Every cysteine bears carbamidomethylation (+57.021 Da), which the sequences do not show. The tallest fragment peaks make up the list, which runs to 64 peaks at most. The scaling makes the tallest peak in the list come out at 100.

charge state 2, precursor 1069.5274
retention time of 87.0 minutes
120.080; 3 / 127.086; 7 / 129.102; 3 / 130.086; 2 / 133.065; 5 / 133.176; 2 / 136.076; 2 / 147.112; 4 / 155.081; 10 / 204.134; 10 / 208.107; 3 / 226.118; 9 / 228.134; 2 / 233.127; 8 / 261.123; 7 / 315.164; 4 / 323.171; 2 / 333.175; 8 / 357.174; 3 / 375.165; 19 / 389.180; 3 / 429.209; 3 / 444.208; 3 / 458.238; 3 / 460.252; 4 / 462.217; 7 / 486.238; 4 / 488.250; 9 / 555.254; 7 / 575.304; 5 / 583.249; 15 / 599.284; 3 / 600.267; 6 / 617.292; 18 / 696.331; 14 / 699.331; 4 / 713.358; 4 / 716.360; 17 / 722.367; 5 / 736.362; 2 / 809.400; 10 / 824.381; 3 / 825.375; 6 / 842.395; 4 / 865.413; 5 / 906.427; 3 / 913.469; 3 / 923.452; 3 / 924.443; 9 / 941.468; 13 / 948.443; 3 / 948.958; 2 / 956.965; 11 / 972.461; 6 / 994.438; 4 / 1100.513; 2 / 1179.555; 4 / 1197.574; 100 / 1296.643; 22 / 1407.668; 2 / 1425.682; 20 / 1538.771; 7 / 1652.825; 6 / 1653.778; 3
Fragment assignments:
ion	m/z
y1	147.112
y2	204.134
y3	333.175
y4	462.217
y5	575.304
y6	722.367
y7	809.400
y8	972.461
y9	1100.513
y10	1197.574
y10 2+	599.284
y11	1296.643
y12	1425.682
y13	1538.771
y14	1652.825
y16 2+	956.965
b2	155.081
b3	226.118
b4	323.171
b5	486.238
b7	713.358
b8	842.395
b9	941.468
y1-H2O	129.102
y1-NH3	130.086
y3-H2O	315.164
y4-H2O	444.208
y10-H2O	1179.555
y12-H2O	1407.668
y16-NH3 2+	948.443
b3-H2O	208.107
b6-NH3	583.249
b7-NH3	696.331
b8-H2O	824.381
b8-NH3	825.375
b9-H2O	923.452
b9-NH3	924.443
a2	127.086
a5	458.238
a9	913.469
int. NL	228.134
int. PY-CO	233.127
int. PY	261.123
int. NLE	357.174
int. PYN	375.165
int. PQY	389.180
int. PAPY	429.209
int. PYNL	488.250
int. PYNLE	617.292
int. PYNLEV	716.360
int. PQYSFL	736.362
F immonium	120.080
Y immonium	136.076
Peptide: GPAPYNLEVPQYSFLEEGK (confidence 0.99)
Mods: none | Formula: C99H144N22O31 | Calculated monoisotopic mass: 2137.0368 Da | Precursor error: +1.6 ppm | Bond coverage: 17 of 18 | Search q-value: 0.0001 | From protein: quinol--cytochrome-c reductase (AXG93_3384s1450, A0A176WGF2) | Protein positions: 278-296 | Protein's organism: Marchantia polymorpha | Measured neutral mass: 2137.040 Da | Order not fixed by the main ion series: G1-P2

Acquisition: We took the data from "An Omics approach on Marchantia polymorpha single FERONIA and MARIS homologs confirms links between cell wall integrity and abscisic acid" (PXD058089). The sample originates from Marchantia polymorpha. Proteins were subjected to digestion with trypsin. Which instrument and fragmentation? Q Exactive Plus and HCD.